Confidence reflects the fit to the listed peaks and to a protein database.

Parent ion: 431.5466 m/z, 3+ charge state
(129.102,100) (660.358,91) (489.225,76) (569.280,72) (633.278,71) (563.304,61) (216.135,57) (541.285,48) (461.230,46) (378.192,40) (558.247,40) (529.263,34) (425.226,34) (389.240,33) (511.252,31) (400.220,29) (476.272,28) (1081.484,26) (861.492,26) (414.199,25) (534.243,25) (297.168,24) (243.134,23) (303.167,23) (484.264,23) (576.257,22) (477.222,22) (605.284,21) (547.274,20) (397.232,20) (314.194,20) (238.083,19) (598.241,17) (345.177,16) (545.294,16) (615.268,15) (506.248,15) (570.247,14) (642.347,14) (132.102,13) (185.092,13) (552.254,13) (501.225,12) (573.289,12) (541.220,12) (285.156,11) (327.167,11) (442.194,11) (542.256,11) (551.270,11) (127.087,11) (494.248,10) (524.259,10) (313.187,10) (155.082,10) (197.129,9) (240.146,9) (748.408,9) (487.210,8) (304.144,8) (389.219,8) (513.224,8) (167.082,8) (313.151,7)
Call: M(+15.99)RGQSGPSSKEL - almost certain, 99%
Mods: oxidation on M1
Chemical formula: C51H89N17O20S
Calculated monoisotopic mass: 1291.6190 Da
Matched intensity: 53%
Protein's organism: Caenorhabditis elegans
Observed mass: 1291.618 Da
Fragment assignments:
y1: 132.102
b2-64: 240.146
y2-18: 243.134
internal-SSK-18: 285.156
b3-64: 297.168
internal-SSK: 303.167
b2: 304.144
internal-SKE-18: 327.167
internal-SKE: 345.177
y3: 389.240
internal-PSSK: 400.220
b4-64: 425.226
a4: 461.230
y4: 476.272
b4: 489.225
internal-PSSKE: 529.263
y5-18: 545.294
b5-18: 558.247
y5: 563.304
b6-64: 569.280
b5: 576.257
a6: 605.284
b6-18: 615.268
b6: 633.278
y6-18: 642.347
y6: 660.358

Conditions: The sample was obtained from Caenorhabditis elegans. The sample: strain: syp-4::ha(ie29); gfp::cosa-1(meIs8); genotype: HA-tagged SYP-4, GFP-tagged COSA-1; material: meiotic nuclei from germline; time: young adult (48 hours after L1); medium: peptone-enriched nematode growth medium with E. coli OP50; treatment: bait: anti-HA antibody (SYP-4::HA); extract: anti-HA immunoprecipitation, in-gel digestion. Digestion protease: chymotrypsin.